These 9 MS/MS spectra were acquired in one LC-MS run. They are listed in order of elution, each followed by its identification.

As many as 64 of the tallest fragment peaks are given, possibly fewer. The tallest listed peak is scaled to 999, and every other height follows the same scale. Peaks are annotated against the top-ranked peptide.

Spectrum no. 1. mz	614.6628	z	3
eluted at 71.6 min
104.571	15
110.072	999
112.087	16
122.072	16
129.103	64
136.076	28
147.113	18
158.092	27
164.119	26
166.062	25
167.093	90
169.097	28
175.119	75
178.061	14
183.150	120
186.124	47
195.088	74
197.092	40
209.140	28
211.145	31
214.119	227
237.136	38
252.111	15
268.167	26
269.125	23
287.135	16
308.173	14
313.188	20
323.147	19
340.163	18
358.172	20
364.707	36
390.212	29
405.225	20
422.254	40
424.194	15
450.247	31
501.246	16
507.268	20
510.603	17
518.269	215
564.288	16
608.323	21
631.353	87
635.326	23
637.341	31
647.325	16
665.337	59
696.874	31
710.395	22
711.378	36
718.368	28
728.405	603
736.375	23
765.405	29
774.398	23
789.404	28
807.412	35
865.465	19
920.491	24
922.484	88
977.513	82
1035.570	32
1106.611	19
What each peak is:
175.119 → y1 +R
390.212 → y4 +SGA
518.269 → y6 +GA
631.353 → y7 +I
728.405 → y8 +P
364.707 → y8²⁺
865.465 → y9 +H
922.484 → y10 +G
1035.570 → y11 +L
1106.611 → y12 +A
696.874 → y16²⁺
765.405 → y17²⁺ +H
510.603 → y17³⁺
214.119 → b2 +VN
313.188 → b3 +V
450.247 → b4 +H
507.268 → b5 +G
564.288 → b6 +G
635.326 → b7 +A
736.375 → b8 +T
807.412 → b9 +A
920.491 → b10 +L
977.513 → b11 +G
158.092 → y1-NH3
501.246 → y6-NH3
710.395 → y8-H2O
711.378 → y8-NH3
197.092 → b2-NH3
718.368 → b8-H2O
789.404 → b9-H2O
186.124 → a2
422.254 → a4
167.093 → int HG-CO
183.150 → int PI-CO
195.088 → int HG
209.140 → int VH-CO
211.145 → int PI
237.136 → int VH
252.111 → int HGG
268.167 → int PIG
287.135 → int GGAT
308.173 → int LGH
323.147 → int HGGA
405.225 → int LGHP
110.072 → imm H
112.087 → imm R-NH3
Call: VNVHGGATALGHPIGASGAR, 99%

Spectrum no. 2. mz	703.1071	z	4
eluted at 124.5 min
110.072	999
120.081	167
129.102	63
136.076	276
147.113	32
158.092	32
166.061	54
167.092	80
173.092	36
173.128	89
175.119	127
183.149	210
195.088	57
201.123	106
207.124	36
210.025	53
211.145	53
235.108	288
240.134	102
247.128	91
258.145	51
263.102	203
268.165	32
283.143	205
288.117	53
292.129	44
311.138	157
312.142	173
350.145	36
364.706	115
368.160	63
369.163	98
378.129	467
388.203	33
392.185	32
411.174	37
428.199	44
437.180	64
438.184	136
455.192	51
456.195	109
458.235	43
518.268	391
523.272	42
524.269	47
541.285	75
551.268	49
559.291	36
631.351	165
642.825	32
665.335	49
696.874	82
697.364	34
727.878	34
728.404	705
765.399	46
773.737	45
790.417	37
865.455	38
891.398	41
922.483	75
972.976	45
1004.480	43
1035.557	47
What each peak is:
175.119 → y1 +R
518.268 → y6
631.351 → y7 +I
728.404 → y8 +P
364.706 → y8²⁺
865.455 → y9 +H
922.483 → y10 +G
696.874 → y16²⁺
765.399 → y17²⁺ +H
773.737 → y24³⁺
263.102 → b2 +DF
378.129 → b3 +D
972.976 → b19²⁺
158.092 → y1-NH3
235.108 → a2
167.092 → int HG-CO
173.092 → int AT
183.149 → int LP-CO
195.088 → int HG
211.145 → int LP
268.165 → int PIG
350.145 → int PHD
110.072 → imm H
120.081 → imm F
Call: DFDLPHDKVNVHGGATALGHPIGASGAR, 90%

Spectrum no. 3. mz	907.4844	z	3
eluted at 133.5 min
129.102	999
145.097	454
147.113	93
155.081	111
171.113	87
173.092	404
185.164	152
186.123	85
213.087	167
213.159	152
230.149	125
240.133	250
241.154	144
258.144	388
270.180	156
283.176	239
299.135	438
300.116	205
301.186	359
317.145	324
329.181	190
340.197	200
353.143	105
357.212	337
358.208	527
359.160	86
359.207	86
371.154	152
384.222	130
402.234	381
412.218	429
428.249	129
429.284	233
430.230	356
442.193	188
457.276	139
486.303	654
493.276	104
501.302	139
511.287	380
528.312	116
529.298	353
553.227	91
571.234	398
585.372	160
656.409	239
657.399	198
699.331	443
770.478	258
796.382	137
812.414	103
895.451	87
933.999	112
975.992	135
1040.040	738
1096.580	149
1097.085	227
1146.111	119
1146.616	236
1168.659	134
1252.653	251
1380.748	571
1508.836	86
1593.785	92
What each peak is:
147.113 → y1 +K
429.284 → y4 +PGK
486.303 → y5 +G
585.372 → y6 +V
656.409 → y7 +A
1168.659 → y12
1380.748 → y14 +PD
1508.836 → y15 +K
933.999 → y19²⁺
1040.040 → y21²⁺ +PD
1096.580 → y22²⁺ +I
1146.111 → y23²⁺ +V
173.092 → b2 +TA
317.145 → b4 +SG
430.230 → b5 +I
529.298 → b6 +V
129.102 → y1-H2O
155.081 → b2-H2O
299.135 → b4-H2O
412.218 → b5-H2O
511.287 → b6-H2O
145.097 → a2
402.234 → a5
501.302 → a6
171.113 → int GI
185.164 → int IV-CO
186.123 → int GK
213.087 → int PD
213.159 → int IV
230.149 → int EK-CO
240.133 → int EK-H2O
258.144 → int EK
270.180 → int GIV
283.176 → int PGK
300.116 → int PDS
329.181 → int AEK
340.197 → int GPGK
357.212 → int SGIV
371.154 → int PDSA
442.193 → int PDSAA
571.234 → int PDSAAE
1097.085 → y22²⁺+i
1146.616 → y23²⁺+i
Call: TASGIVIPDSAAEKPDQGEVVAVGPGKK, 99%

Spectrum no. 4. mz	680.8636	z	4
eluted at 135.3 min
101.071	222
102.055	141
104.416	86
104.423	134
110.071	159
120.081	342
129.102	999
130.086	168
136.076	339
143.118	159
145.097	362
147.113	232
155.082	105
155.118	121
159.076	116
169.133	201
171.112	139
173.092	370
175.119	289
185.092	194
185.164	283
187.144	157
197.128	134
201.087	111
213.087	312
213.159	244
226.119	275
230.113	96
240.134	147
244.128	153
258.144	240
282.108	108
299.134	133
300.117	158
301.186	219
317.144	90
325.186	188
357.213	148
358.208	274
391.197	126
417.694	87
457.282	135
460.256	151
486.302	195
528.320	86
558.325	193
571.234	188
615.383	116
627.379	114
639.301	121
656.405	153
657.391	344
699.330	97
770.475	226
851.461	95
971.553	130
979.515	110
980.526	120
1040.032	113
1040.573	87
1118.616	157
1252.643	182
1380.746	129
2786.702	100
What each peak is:
147.113 → y1 +K
358.208 → y4 +GPG
627.379 → y7 +VAV
1040.573 → y11
1252.643 → y13 +PD
1380.746 → y14 +K
301.186 → b3 +KTA
558.325 → b6 +SGI
657.391 → b7 +V
770.475 → b8 +I
129.102 → y1-H2O
130.086 → y1-NH3
230.113 → int SAA
240.134 → int SGI-H2O
258.144 → int SGI
282.108 → int PDS-H2O
300.117 → int PDS
317.144 → int TASG
325.186 → int AVGP
357.213 → int SGIV
571.234 → int PDSAAE
101.071 → imm Q
102.055 → imm E
Call: KTASGIVIPDSAAEKPDQGEVVAVGPGK, 90%

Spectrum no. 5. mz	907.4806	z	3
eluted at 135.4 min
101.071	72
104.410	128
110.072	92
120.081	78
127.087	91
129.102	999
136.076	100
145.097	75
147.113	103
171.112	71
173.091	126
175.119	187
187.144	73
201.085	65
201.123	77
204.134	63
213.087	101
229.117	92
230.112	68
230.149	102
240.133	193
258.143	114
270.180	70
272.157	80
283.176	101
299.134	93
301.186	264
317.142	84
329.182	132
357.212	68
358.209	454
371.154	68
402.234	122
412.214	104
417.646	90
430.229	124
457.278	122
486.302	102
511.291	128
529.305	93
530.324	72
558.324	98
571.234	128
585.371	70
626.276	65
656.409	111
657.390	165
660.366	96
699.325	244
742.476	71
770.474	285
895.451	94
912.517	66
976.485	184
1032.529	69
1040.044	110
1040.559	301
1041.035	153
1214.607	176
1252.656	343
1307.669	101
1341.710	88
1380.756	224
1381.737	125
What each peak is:
147.113 → y1 +K
204.134 → y2 +G
358.209 → y4 +GP
457.278 → y5 +V
912.517 → y10
1040.559 → y11 +Q
1252.656 → y13 +PD
1380.756 → y14 +K
1032.529 → y21²⁺
230.149 → b2 +KT
301.186 → b3 +A
558.324 → b6 +SGI
657.390 → b7 +V
770.474 → b8 +I
129.102 → y1-H2O
511.291 → y6-NH3
283.176 → b3-H2O
742.476 → a8
230.112 → int SAA
240.133 → int SGI-H2O
258.143 → int SGI
270.180 → int GIV
317.142 → int TASG
329.182 → int AEK
357.212 → int SGIV
371.154 → int PDSA
571.234 → int PDSAAE
626.276 → int PDQGEV
101.071 → imm Q
Call: KTASGIVIPDSAAEKPDQGEVVAVGPGK, 90%

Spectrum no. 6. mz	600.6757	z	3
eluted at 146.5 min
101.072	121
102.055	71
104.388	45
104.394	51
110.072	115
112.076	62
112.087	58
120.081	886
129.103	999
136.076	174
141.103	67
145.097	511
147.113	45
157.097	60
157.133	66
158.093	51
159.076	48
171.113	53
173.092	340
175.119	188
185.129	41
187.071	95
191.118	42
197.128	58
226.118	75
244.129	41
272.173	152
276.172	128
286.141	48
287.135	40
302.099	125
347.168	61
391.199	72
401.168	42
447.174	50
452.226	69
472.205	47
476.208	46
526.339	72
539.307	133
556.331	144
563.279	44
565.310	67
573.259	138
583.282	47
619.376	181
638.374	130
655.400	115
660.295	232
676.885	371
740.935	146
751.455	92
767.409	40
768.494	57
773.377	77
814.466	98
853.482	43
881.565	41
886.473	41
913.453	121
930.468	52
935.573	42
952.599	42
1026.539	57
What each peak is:
175.119 → y1 +R
272.173 → y2 +P
556.331 → y5 +GAR
655.400 → y6 +V
768.494 → y7 +L
881.565 → y8 +L
952.599 → y9 +A
526.339 → y10²⁺ +V
619.376 → y12²⁺ +AD
676.885 → y13²⁺ +D
740.935 → y14²⁺ +K
814.466 → y15²⁺ +F
173.092 → b2 +TA
563.279 → b5 +FKD
158.093 → y1-NH3
539.307 → y5-NH3
638.374 → y6-NH3
751.455 → y7-NH3
935.573 → y9-NH3
145.097 → a2
129.103 → int VG-CO
157.097 → int VG
157.133 → int AL-CO
159.076 → int DA-CO
171.113 → int VA
185.129 → int AL
187.071 → int DA
244.129 → int KD
276.172 → int FK
286.141 → int ADV
302.099 → int DAD
391.199 → int FKD
401.168 → int DADV
112.087 → imm R-NH3
120.081 → imm F
Call: TAFKDADVALLVGARPR, 99%

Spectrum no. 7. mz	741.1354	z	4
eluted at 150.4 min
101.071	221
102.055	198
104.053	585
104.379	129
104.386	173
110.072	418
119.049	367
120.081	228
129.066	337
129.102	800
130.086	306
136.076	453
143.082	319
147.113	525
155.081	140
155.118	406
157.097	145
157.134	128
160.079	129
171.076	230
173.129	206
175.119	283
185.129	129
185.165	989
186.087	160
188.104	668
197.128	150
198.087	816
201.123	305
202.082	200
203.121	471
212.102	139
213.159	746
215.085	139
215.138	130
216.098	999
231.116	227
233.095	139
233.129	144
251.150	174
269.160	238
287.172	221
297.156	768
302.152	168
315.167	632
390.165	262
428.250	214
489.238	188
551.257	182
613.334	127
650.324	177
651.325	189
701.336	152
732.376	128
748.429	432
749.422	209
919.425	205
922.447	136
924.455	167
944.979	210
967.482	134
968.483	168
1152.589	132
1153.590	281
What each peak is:
147.113 → y1 +K
748.429 → y6
944.979 → y17²⁺
1152.589 → y21²⁺
216.098 → b2 +NT
315.167 → b3 +V
428.250 → b4 +I
129.102 → y1-H2O
130.086 → y1-NH3
198.087 → b2-H2O
297.156 → b3-H2O
188.104 → a2
287.172 → a3
390.165 → int PYE
489.238 → int PYEV
101.071 → imm Q
102.055 → imm E
104.053 → imm M
110.072 → imm H
136.076 → imm Y
Call: NTVIVMTSNLGSQHIQSM[Oxidation]AGKPYEVIK, 90%

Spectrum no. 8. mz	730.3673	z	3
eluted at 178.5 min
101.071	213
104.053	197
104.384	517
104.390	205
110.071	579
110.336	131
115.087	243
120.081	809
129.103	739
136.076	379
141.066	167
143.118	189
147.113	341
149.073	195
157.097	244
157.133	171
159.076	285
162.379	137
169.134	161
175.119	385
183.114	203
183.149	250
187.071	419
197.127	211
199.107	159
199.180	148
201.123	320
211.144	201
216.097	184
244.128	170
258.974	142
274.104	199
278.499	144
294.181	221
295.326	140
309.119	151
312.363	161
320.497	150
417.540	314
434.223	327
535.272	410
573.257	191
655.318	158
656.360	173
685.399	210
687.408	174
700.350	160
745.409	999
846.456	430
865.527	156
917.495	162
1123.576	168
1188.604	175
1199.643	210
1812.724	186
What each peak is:
147.113 → y1 +K
434.223 → y4 +TAD
535.272 → y5 +T
745.409 → y7 +PL
846.456 → y8 +T
917.495 → y9 +A
187.071 → b2 +AD
573.257 → b6
129.103 → y1-H2O
244.128 → y2-H2O
159.076 → a2
216.097 → a3
274.104 → int DGT
Call: ADGTLDIVNTSNAATPLTTADK, 90%

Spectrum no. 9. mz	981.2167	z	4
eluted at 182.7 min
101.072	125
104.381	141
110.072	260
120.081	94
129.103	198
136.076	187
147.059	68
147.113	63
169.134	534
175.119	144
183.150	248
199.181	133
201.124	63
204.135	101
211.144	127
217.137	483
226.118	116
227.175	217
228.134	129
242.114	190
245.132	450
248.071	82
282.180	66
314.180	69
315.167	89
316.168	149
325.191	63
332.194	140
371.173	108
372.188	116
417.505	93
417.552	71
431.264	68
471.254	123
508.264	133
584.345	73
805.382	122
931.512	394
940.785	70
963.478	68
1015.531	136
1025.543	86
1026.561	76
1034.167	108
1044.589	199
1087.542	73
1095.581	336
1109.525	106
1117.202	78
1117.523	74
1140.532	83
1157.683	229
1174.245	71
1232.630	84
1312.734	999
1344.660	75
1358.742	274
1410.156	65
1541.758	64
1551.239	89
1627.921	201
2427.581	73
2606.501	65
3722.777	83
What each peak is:
147.113 → y1 +K
204.135 → y2 +G
332.194 → y3 +Q
431.264 → y4 +V
1095.581 → y10
1232.630 → y11 +H
1410.156 → y25²⁺
1034.167 → y28³⁺ +PIA
245.132 → b2 +LM
316.168 → b3 +A
129.103 → y1-H2O
314.180 → y3-H2O
315.167 → y3-NH3
1541.758 → y28-H2O²⁺
217.137 → a2
282.180 → int PIA
371.173 → int C[Carbamidomethyl]PI
101.072 → imm Q
110.072 → imm H
120.081 → imm F
136.076 → imm Y
Call: LMASTASC[Carbamidomethyl]PIAGMADEDRGFYAVQFHPEVTHTVQGK, 90%

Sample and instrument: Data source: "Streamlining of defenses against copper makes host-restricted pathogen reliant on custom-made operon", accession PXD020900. The sample material stems from Bordetella bronchiseptica. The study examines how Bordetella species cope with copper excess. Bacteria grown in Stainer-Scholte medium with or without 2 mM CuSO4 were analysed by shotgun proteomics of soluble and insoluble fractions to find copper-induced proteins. The sample: material: cells; medium: Stainer-Scholte medium. Protein digestion was performed with trypsin. The data come from Q Exactive.